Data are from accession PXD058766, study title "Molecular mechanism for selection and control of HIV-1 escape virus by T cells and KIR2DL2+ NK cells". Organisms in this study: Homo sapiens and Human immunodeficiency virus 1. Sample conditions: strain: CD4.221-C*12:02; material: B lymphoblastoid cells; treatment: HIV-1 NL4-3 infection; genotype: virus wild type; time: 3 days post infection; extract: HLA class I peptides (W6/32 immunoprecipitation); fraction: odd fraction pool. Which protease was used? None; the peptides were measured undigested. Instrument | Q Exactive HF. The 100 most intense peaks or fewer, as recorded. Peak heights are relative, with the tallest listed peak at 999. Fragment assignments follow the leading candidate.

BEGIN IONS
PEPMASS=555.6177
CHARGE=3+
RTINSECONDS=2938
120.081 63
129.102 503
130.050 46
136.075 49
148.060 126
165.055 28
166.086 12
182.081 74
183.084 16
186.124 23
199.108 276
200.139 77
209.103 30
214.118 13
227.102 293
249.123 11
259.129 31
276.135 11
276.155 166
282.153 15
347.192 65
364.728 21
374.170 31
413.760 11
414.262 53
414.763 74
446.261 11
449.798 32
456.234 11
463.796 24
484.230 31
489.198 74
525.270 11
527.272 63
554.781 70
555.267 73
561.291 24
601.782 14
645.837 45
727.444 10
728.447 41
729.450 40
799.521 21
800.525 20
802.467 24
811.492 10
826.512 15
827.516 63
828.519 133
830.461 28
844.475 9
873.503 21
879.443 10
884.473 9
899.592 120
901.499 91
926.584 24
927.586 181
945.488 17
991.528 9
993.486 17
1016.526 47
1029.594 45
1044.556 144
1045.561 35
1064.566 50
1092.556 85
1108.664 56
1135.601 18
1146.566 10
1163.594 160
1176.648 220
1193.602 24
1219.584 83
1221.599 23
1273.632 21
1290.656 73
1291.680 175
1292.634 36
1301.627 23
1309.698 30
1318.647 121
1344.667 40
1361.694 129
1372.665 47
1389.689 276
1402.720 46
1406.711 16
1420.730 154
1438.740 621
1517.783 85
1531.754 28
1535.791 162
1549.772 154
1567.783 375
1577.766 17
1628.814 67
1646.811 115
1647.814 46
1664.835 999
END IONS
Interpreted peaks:
y1 +E	148.060
y2 +K	276.155
y3 +A	347.192
y4 +V	446.261
y8	991.528
y10 +GK	1176.648
y11 +D	1291.680
y12 +F	1438.740
y13 +E	1567.783
b2 +PE	227.102
b3 +F	374.170
b4 +D	489.198
b10	1219.584
b11 +V	1318.647
b12 +A	1389.689
b13 +K	1517.783
y1-H2O	130.050
y2-NH3	259.129
y12-H2O	1420.730
y13-H2O	1549.772
b10-NH3^2	601.782
b11-NH3	1301.627
b12-NH3	1372.665
a2	199.108
a11	1290.656
a12	1361.694
precursor	1664.835
internal GK	186.124
internal AK	200.139
internal NV	214.118
internal FQ	276.135
Imm-F	120.081
Ranked matches:
* PEFDGKRFQNVAKE (0.99)
Mods: none
Share of listed intensity explained: 58%
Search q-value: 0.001
Observed mass: 1663.831 Da
Residues whose order the peaks leave open: G5-K6, R7-N10